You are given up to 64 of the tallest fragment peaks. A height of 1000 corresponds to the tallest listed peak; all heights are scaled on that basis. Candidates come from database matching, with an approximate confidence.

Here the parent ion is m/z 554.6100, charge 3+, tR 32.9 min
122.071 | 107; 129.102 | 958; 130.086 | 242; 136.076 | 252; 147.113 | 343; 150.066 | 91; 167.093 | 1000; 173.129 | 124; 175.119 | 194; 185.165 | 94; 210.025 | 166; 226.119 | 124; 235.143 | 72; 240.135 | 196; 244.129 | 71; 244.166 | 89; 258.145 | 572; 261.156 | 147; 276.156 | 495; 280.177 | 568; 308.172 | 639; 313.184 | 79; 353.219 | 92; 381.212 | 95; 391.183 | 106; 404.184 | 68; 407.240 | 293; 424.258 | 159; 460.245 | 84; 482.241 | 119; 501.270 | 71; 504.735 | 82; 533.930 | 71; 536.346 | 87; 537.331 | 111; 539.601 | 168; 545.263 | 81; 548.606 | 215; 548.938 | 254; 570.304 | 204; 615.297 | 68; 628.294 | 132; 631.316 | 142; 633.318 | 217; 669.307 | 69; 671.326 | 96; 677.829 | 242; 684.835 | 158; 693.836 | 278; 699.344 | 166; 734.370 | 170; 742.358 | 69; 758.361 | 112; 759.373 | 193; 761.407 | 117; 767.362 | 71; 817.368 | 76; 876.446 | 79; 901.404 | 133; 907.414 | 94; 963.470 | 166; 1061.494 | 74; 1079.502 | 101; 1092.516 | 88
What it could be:
- H(cam)LVYESDKNKDEK: 50%
- (cam)-HLVYESDKNKDEK: 40%
The site of the modification is ambiguous.
Protein's organism: Homo sapiens
Identified fragments (first sequence): y1-H2O = 129.102, y1-NH3 = 130.086, imm. Y = 136.076, y1 = 147.113, a1 = 167.093, internal DK = 244.129, y2-H2O = 258.145, y2 = 276.156, a2 = 280.177, b2 = 308.172, y6^2 = 381.212, y3 = 391.183, b3 = 407.240, y8^2 = 482.241, y4-H2O = 501.270, parent-H2O^3 = 548.606, parent-NH3^3 = 548.938, b4 = 570.304, y10^2 = 628.294, y5 = 633.318, y11^2 = 677.829, b11-H2O^2 = 684.835, b11^2 = 693.836, b5 = 699.344, y12^2 = 734.370, b12^2 = 758.361, y7 = 876.446, b7 = 901.404, y8 = 963.470, y9 = 1092.516

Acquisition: Species sampled: Homo sapiens. Experimental condition: material: cells; extract: anti-Flag immunoprecipitation. Digestion of the proteins employed trypsin. MS2 spectra: HCD, acquired on Q Exactive HF.